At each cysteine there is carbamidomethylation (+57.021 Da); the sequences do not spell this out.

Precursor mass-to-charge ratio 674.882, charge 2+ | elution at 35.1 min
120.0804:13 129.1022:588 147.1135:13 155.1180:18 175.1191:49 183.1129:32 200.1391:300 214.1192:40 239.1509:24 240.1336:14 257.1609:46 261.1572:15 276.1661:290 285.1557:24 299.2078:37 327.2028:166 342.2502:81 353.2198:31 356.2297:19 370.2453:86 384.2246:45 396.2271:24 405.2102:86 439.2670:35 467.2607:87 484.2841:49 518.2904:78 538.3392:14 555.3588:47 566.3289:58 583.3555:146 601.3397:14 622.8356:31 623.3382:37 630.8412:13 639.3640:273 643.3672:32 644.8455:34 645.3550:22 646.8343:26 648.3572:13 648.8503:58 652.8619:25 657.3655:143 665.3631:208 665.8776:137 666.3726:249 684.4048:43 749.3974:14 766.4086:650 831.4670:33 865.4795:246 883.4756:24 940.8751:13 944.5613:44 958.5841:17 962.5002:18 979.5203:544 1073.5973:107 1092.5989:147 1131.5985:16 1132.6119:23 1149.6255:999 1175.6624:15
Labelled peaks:
175.1191	y1
276.1661	y2
405.2102	y3
518.2904	y4
665.3631	y5
766.4086	y6
865.4795	y7
979.5203	y8
1092.5989	y9
1149.6255	y10
639.3640	y11 2+
200.1391	b2
257.1609	b3
370.2453	b4
484.2841	b5
583.3555	b6
684.4048	b7
831.4670	b8
944.5613	b9
1073.5973	b10
962.5002	y8-NH3
183.1129	b2-NH3
239.1509	b3-H2O
240.1336	b3-NH3
353.2198	b4-NH3
467.2607	b5-NH3
566.3289	b6-NH3
342.2502	a4
555.3588	a6
665.8776	parent-H2O 2+
666.3726	parent-NH3 2+
214.1192	int(NV)
261.1572	int(FI)
285.1557	int(GLN)
299.2078	int(KGL)
327.2028	int(LNV)
384.2246	int(GLNV)
120.0804	imm F
Call: AKGLNVTFIETR, probability 99%
PTMs: none
Theoretical neutral mass: 1347.7510 Da
Matched intensity: 81%
Bond coverage: 11 of 11
Measured neutral mass: 1347.749 Da
Order taken from the database: none

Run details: Fragmentation was carried out by HCD. The sample consists of synthetic peptides.